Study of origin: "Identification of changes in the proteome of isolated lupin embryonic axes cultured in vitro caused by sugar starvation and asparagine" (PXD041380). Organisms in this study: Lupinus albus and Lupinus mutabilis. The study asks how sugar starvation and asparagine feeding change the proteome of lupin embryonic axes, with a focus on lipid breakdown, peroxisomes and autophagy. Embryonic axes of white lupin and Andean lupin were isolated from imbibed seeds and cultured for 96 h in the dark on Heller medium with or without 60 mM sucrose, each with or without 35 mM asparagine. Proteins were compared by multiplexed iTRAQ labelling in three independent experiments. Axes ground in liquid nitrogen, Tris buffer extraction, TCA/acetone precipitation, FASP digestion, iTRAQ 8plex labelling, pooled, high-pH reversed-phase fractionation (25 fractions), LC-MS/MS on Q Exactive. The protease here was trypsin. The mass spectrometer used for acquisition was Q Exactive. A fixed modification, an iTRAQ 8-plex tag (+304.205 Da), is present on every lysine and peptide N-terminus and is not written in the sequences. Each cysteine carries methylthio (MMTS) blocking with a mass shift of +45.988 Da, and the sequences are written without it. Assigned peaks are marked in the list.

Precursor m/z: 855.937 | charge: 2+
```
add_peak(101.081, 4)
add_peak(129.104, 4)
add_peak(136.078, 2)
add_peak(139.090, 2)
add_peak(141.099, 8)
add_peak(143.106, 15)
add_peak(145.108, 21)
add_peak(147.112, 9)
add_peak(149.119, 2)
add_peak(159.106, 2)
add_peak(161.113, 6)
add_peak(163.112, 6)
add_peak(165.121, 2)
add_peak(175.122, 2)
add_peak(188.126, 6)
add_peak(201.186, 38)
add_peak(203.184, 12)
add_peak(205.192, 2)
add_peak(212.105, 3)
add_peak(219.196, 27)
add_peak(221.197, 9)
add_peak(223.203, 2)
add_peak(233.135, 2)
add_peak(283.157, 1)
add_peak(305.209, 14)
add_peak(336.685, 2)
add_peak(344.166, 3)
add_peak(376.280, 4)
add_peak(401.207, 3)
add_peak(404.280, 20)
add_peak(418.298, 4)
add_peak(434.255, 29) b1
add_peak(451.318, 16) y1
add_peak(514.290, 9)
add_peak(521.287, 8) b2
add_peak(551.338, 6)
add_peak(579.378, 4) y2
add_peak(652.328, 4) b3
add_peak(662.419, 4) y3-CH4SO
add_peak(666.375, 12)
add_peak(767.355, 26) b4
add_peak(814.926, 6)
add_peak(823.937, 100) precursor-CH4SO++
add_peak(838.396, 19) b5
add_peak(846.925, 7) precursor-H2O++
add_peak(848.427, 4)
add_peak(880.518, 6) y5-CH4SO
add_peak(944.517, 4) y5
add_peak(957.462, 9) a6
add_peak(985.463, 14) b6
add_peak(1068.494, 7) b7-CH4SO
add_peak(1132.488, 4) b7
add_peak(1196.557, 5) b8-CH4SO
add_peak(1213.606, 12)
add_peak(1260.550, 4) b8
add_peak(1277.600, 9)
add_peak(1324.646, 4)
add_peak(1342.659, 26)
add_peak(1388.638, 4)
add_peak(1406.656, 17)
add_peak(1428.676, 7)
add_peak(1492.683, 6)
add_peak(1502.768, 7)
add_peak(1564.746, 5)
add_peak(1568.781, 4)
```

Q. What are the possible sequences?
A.
- ESMDAFM[+15.9949]QK (99%)

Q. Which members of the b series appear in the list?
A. b1, b2, b3, b4, b5, b6, b7 and b8.